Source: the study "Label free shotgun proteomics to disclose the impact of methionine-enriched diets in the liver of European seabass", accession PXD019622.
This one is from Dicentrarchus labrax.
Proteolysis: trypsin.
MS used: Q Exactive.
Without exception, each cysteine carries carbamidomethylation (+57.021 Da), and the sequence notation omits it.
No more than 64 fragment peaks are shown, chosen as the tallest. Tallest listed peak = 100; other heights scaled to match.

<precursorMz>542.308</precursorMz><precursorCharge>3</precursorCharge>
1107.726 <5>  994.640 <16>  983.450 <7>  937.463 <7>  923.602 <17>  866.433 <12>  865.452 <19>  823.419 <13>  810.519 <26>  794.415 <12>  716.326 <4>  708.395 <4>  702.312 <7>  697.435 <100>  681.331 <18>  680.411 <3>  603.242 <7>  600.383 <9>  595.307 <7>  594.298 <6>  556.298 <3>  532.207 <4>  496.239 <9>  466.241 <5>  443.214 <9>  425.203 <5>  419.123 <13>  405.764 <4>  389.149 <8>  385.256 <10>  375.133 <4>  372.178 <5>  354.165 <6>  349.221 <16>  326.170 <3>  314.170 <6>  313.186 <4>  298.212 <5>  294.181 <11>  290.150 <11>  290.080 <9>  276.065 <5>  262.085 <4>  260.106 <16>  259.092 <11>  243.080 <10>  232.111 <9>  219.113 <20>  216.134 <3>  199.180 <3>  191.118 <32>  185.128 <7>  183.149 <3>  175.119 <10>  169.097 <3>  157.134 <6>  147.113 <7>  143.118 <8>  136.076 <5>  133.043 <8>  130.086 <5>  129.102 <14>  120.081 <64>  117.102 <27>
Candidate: VCEEIAIIPSKPLR (prob. 99%)
Modified residues: only the fixed ones
Bond coverage: 10 of 13
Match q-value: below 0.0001
Protein: Small ribosomal subunit protein eS17 (LOC127351145, A0A8C4I140)
Species: Dicentrarchus labrax
Neutral mass: 1623.902 Da
Order not shown by the fragments: V1-C2, S10-K11, P12-L13
Peak identities: y6 697.44, y7 810.52, y8 923.60, y6++ 349.22, b2 260.11, y9 994.64, internal-CEE 419.12, y3 385.26, y1 175.12, internal-EEIA 443.21, y5 600.38, a2 232.11, b3 389.15, Imm-C(cam) 133.04, b6 702.31, internal-EIA 314.17, internal-EEI-H2O 354.17, internal-IAI 298.21, internal-EEI 372.18, y10 1107.73, internal-CEEI 532.21, internal-PSK 313.19, y7++ 405.76, y6-NH3 680.41